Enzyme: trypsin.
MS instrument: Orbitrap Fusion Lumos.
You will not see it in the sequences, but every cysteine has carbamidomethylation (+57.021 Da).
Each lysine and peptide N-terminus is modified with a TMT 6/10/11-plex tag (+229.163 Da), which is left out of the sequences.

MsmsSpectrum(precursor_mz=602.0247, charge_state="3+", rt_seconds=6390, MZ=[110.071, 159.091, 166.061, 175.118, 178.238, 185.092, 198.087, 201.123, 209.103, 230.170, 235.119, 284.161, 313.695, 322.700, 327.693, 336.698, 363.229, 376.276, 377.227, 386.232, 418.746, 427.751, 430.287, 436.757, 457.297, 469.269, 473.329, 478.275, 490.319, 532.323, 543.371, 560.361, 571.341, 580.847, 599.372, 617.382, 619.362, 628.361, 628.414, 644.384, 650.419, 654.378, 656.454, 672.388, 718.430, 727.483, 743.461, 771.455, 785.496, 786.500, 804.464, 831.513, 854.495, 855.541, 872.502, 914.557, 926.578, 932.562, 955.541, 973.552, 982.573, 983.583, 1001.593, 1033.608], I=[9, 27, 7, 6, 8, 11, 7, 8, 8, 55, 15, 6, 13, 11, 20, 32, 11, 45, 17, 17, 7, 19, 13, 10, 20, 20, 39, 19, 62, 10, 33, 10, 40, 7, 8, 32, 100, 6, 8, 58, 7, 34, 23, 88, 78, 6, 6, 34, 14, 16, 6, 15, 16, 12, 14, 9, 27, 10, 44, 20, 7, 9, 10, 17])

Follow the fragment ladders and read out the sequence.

The precursor appears at m/z 602.0247 with charge 3+; its neutral mass is 1803.052 Da.

y ladder as read from the C-terminus, with water plus a proton (19.018) as the base:
y1 376.276: +357.258 = K(+229.16)
y2 490.319: +114.043 = N
y3 619.362: +129.043 = E
y4 718.430: +99.068 = V
y5 831.513: +113.083 = L/I
y6 932.562: +101.049 = T
y7 1033.608: +101.046 = T
MH+ exceeds the last y ion by 770.45, corresponding to an open gap

The b-ion series, read from the N-terminus, with a start of 1.007 (one proton):
b(n) 457.297: +456.290 = tentatively A + R, or L/I + N, or Q + V, after taking off the terminal +229.16, order unknown
b(n) 571.341: +114.044 = N
b(n) 672.388: +101.047 = T
b(n) 771.455: +99.067 = V
b(n) 872.502: +101.047 = T
b(n) 973.552: +101.050 = T

The steps fix [456.290 Da]NTVTTLVENK, where a mass stands for residues that they leave open. L is written for L/I.

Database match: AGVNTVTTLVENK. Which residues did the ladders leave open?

- (tmt)-AGV: calculated 456.290, observed 456.290
The whole peptide comes to 1803.051 Da, against 1803.052 measured.

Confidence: secure
Fragment annotation:
* 201.123 = TV internal
* 230.170 = whole tag
* 376.276 = y1
* 457.297 = b3
* 490.319 = y2
* 571.341 = b4
* 619.362 = y3
* 654.378 = b5-H2O
* 672.388 = b5
* 718.430 = y4
* 743.461 = a6
* 771.455 = b6
* 831.513 = y5
* 854.495 = b7-H2O
* 872.502 = b7
* 914.557 = y6-H2O
* 932.562 = y6
* 955.541 = b8-H2O
* 973.552 = b8
* 1033.608 = y7
Probably co-isolated: TVIIEQSWGSPK, 3+, precursor 601.69. Ions: b2 430.287, y2 473.329, b3 543.371, y3 560.361, y4 617.382, b4 656.454, b5 785.496